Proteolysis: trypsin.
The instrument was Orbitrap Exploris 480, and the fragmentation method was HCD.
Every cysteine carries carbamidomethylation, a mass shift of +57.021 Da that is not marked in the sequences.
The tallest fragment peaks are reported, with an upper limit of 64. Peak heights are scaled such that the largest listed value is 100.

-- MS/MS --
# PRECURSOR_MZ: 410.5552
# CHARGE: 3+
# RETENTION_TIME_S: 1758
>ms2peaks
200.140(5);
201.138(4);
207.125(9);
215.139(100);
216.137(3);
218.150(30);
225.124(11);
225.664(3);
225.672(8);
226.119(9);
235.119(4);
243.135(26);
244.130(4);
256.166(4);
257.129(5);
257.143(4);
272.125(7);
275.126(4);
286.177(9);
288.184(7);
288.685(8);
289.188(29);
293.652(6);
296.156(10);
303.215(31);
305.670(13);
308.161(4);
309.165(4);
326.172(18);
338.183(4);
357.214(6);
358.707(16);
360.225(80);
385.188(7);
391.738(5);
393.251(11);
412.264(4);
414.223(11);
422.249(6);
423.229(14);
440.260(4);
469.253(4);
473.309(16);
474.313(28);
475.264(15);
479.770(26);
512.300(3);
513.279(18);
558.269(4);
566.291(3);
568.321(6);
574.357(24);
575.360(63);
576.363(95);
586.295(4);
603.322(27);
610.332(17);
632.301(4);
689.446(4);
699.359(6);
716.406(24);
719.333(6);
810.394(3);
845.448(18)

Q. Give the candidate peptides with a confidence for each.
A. DGVIEIQGDKR
Estimated probability: 99%

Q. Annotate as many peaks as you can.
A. y(2) = 303.215; y(4) = 475.264; y(5) = 603.322; y(6) = 716.406; y(6)++ = 358.707; y(7) = 845.448; y(7)++ = 423.229; y(8)++ = 479.770; b(3) = 272.125; y(5)-NH3 = 586.295; y(5)-NH3++ = 293.652; y(7)-H2O++ = 414.223; a(3) = 244.130